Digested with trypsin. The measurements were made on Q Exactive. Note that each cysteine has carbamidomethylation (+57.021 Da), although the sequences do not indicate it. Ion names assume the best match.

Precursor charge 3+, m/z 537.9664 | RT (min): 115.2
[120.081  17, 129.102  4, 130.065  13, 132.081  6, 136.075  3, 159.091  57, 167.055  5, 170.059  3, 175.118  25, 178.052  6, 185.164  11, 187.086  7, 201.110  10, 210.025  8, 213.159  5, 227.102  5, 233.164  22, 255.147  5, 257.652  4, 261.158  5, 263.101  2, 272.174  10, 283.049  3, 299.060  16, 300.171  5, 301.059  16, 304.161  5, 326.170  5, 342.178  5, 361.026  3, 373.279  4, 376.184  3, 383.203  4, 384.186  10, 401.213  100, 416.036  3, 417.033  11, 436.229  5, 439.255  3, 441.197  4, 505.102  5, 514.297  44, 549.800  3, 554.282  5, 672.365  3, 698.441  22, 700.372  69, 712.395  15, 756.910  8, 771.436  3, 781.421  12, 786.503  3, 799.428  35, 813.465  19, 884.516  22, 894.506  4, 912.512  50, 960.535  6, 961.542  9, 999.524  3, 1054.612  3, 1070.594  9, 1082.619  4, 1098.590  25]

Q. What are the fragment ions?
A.
immonium W: 159.091
y1: 175.118
a2: 185.164
y3++: 201.110
b2: 213.159
internal-PE: 227.102
b4-NH3++: 233.164
y4++: 257.652
internal-LW-CO: 272.174
internal-LW: 300.171
y2: 304.161
y5-NH3++: 342.178
y3-H2O: 383.203
y3-NH3: 384.186
y3: 401.213
y4: 514.297
b9++: 549.800
y5: 700.372
b6: 712.395
y12++: 756.910
a7: 771.436
b7-H2O: 781.421
b7: 799.428
y6: 813.465
a8: 884.516
b8-H2O: 894.506
b8: 912.512
a9: 1070.594
b9: 1098.590

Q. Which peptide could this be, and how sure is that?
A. {"VLIRDDSLWLPER": 0.99}

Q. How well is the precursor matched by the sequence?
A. m/z (calc) = 537.9666; error = -0.4 ppm.